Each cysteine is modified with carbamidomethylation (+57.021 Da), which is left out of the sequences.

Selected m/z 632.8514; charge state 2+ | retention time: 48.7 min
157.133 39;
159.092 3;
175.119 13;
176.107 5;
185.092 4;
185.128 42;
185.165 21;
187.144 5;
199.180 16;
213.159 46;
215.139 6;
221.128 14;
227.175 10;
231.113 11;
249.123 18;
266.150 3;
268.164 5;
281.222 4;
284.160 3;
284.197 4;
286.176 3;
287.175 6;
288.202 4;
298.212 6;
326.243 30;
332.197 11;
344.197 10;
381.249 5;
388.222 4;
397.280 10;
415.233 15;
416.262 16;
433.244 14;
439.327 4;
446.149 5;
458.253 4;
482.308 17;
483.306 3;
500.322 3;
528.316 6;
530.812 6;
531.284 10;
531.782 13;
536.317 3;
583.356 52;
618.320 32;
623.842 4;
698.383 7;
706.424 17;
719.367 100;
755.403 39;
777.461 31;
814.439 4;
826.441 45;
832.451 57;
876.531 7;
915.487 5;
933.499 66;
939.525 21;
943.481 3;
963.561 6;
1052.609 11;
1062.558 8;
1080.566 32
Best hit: ALFTLTSDQLR (almost certain)
Calculated monoisotopic mass: 1263.6823 Da; Error: +4.7 ppm; Backbone bonds with an ion: 9 of 10; Precursor neutral mass: 1263.688 Da; Residues whose order the peaks leave open: A1-L2
Fragment ions:
a(2) 157.13
y(1) 175.12
b(2) 185.13
TL-CO internal 187.14
TL internal 215.14
FT-CO internal 221.13
FT-H2O internal 231.11
FT internal 249.12
y(2) 288.20
b(3) 332.20
b(4)-H2O 415.23
y(3) 416.26
b(4) 433.24
y(8)-H2O++ 458.25
b(5)-H2O 528.32
y(4) 531.28
y(9)-H2O++ 531.78
y(5) 618.32
precursor-H2O++ 623.84
y(6) 719.37
y(7)-H2O 814.44
y(7) 832.45
y(8)-H2O 915.49
y(8) 933.50
y(9)-H2O 1062.56
y(9) 1080.57

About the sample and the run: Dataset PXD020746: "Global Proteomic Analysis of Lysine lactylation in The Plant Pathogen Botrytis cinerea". Sample conditions: organism: Botrytis cinerea; strain: B05.10; material: mycelium; genotype: wild type; medium: YEPD; extract: anti-lactyllysine enriched tryptic peptides. Protein digestion was performed with trypsin. The measurements used Q Exactive HF as the mass spectrometer and HCD for fragmentation.